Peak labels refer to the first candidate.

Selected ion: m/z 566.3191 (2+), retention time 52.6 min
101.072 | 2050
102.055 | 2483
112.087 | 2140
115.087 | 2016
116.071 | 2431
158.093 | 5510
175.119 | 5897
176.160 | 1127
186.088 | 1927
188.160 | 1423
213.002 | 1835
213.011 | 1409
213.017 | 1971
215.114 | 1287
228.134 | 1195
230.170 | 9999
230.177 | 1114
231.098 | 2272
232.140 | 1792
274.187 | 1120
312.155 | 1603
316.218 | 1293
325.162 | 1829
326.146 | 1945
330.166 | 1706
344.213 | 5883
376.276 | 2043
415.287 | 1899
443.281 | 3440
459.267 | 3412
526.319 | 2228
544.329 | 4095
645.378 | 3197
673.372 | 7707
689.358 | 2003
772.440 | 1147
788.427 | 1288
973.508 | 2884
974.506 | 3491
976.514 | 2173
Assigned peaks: 230.170: whole tag; 673.372: b4; 175.119: y1; 344.213: b1; 158.093: y1-NH3; 544.329: b3; 443.281: b2; 459.267: y4; 645.378: a4; 102.055: immonium E; 231.098: internal TE; 526.319: b3-H2O; 112.087: immonium R-NH3; 101.072: immonium Q; 689.358: y6; 186.088: internal QG; 415.287: a2; 232.140: y2; 330.166: internal VTE; 312.155: internal VTE-H2O; 316.218: a1; 788.427: y7; 215.114: y2-NH3; 228.134: internal VQ; 772.440: b5
What it could be:
- [+229.1629]-NVTEVQGR: very high
Modifications: a TMT 6/10/11-plex tag on the N-terminus
Chemical formula: C44[13C]4H83N14[15N]O16
Intensity explained: 73%
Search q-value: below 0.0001
Protein match: Protein piwi (piwi, Q9VKM1)
Location: 429-436
Precursor neutral mass: 1130.624 Da

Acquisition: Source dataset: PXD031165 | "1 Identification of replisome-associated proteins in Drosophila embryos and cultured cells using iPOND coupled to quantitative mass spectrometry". Material from Drosophila melanogaster was analysed. Conditions of this sample: material: whole embryos; time: 3-5 h after egg laying (post-MZT); extract: iPOND streptavidin pull-down of EdU-labelled nascent chromatin; multiplexed conditions: EdU pulse and thymidine chase replicates. Proteins were cut into peptides with trypsin. Fragmentation by HCD.